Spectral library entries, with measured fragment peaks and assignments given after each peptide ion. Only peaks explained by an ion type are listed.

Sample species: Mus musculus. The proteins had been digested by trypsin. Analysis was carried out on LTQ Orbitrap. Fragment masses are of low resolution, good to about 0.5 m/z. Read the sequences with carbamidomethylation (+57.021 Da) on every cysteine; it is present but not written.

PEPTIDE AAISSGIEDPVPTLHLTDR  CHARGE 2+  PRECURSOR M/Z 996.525
```
1) 1650.71	354 = y15 isotope
2) 1649.69	518 = y15
3) 1563.38	370 = y14 isotope
4) 1562.53	316 = y14
5) 1393.49	769 = y12 isotope
6) 1392.48	1533 = y12
7) 1374.46	427 = y12-H2O
8) 1351.51	254 = b14
9) 1264.43	1135 = y11 isotope
10) 1263.41	1744 = y11
11) 1238.53	292 = b13
12) 1149.56	5214 = y10 isotope
13) 1148.44	9999 = y10
14) 952.35	6030 = y8
15) 869.03	1278 = y16^2+
16) 855.26	261 = y7
17) 844.29	2007 = b9
18) 825.51	955 = y15^2+
19) 729.12	254 = b8
20) 642.37	443 = y5 isotope
21) 641.35	1581 = y5
22) 600.25	302 = b7
23) 582.09	241 = b7-H2O
```
Estimated confidence: 99%